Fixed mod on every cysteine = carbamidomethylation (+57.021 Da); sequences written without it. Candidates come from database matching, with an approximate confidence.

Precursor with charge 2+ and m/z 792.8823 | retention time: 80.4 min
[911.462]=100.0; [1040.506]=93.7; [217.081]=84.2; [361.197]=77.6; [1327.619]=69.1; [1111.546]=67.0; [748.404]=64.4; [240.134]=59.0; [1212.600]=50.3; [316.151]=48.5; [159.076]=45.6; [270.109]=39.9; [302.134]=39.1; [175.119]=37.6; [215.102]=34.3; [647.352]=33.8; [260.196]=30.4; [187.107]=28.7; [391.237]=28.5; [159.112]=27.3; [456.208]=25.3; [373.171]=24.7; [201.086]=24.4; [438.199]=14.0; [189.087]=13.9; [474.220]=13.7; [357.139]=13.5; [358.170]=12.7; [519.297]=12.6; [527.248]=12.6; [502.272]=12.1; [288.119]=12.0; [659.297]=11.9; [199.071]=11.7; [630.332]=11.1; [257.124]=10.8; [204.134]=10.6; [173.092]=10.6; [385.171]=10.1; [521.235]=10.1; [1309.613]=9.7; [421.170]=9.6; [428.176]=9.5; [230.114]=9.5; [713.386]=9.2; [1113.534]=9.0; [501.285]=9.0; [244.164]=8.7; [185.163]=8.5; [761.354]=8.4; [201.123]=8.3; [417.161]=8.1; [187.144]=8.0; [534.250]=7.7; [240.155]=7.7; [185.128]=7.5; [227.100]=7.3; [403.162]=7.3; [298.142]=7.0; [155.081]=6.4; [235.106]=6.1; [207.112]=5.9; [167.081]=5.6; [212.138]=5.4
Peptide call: ASVDTAEYTQQMLK, 0.99
Modifications: none; Formula: C67H109N17O25S; Calculated monoisotopic mass: 1583.7501 Da; Precursor error: -0.0 ppm; Share of listed intensity explained: 79%; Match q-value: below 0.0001; Organism: Ruegeria pomeroyi; Precursor neutral mass: 1583.750 Da; Order not fixed by the main ion series: A1-S2, L13-K14
Peak annotations: 260.196 (y2), 391.237 (y3), 519.297 (y4), 647.352 (y5), 748.404 (y6), 911.462 (y7), 1040.506 (y8), 1111.546 (y9), 1212.600 (y10), 1327.619 (y11), 159.076 (b2), 373.171 (b4), 474.220 (b5), 501.285 (y4-H2O), 502.272 (y4-NH3), 630.332 (y5-NH3), 1309.613 (y11-H2O), 240.134 (b3-H2O), 456.208 (b5-H2O), 527.248 (b6-H2O), 155.081 (TA-H2O internal), 159.112 (SV-CO internal), 173.092 (TA internal), 187.107 (SV internal), 189.087 (DT-CO internal), 199.071 (DT-H2O internal), 201.086 (AE internal), 215.102 (VD internal), 217.081 (DT internal), 230.114 (TQ internal), 257.124 (QQ internal), 270.109 (DTA-H2O internal), 288.119 (DTA internal), 298.142 (VDT-H2O internal), 302.134 (SVD internal), 316.151 (VDT internal), 358.170 (TQQ internal), 417.161 (DTAE internal), 521.235 (YTQQ internal)

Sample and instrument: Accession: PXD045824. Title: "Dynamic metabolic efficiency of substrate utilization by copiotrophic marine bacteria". Organisms in this study: Alteromonas macleodii and Ruegeria pomeroyi DSS-3. The sample: strain: DSS-3; material: cells; medium: acetate. The proteins underwent trypsin digestion. Instrument: Orbitrap Fusion.